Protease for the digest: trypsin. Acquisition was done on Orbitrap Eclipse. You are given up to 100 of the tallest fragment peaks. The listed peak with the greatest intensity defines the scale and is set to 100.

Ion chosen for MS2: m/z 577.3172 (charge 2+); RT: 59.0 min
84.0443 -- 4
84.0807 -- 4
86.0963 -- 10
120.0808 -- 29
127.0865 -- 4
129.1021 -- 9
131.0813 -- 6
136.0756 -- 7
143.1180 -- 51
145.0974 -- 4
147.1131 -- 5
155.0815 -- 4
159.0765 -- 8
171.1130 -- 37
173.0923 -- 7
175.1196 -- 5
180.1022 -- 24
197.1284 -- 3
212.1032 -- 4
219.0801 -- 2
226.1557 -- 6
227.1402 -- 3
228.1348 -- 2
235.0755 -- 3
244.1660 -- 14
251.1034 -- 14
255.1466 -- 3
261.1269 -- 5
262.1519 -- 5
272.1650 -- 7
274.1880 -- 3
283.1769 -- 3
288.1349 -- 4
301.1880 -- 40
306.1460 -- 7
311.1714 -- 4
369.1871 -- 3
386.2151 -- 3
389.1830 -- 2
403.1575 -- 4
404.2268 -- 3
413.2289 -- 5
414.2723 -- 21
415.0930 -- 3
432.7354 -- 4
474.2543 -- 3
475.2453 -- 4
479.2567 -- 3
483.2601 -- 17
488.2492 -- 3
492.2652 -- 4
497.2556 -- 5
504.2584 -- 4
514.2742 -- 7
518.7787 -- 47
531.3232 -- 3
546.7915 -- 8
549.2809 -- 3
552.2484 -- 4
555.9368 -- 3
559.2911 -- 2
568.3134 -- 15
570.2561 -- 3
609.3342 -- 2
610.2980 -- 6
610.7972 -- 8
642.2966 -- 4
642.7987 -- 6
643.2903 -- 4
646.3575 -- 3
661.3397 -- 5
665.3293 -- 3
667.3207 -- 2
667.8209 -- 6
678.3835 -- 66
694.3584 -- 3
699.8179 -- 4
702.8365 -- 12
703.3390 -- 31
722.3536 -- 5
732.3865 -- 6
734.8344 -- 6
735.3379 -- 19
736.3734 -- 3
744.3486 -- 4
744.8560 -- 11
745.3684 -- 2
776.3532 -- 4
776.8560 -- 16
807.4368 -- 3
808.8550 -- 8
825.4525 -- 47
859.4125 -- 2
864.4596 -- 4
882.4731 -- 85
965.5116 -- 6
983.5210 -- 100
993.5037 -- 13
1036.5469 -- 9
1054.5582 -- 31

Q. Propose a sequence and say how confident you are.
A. VATGFTYLGPK [confident, 99%]

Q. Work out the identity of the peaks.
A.
  147.1131 y(1)+
  244.1660 y(2)+
  301.1880 y(3)+
  414.2723 y(4)+
  678.3835 y(6)+
  825.4525 y(7)+
  413.2289 y(7)++
  882.4731 y(8)+
  983.5210 y(9)+
  492.2652 y(9)++
  1054.5582 y(10)+
  171.1130 b(2)+
  129.1021 y(1)-H2O+
  226.1557 y(2)-H2O+
  227.1402 y(2)-NH3+
  283.1769 y(3)-H2O+
  807.4368 y(7)-H2O+
  404.2268 y(7)-H2O++
  864.4596 y(8)-H2O+
  432.7354 y(8)-H2O++
  965.5116 y(9)-H2O+
  483.2601 y(9)-H2O++
  1036.5469 y(10)-H2O+
  518.7787 y(10)-H2O++
  311.1714 b(4)-H2O+
  559.2911 b(6)-H2O+
  722.3536 b(7)-H2O+
  143.1180 a(2)+
  568.3134 prec-H2O++
  127.0865 internal GP-CO
  131.0813 internal TG-CO
  145.0974 internal AT-CO
  155.0815 internal GP
  159.0765 internal TG
  173.0923 internal AT
  288.1349 internal TGF-H2O
  306.1460 internal TGF
  84.0807 imm. K-NH3
  86.0963 imm. L/I
  120.0808 imm. F
  136.0756 imm. Y

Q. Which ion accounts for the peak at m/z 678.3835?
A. m/z: 678.3835 | Ion: y(6)+ | Description: the last 6 residues (TYLGPK), charge 1+

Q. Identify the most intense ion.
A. The m/z 983.5210 peak is y(9)+, meaning the last 9 residues (TGFTYLGPK), charge 1+.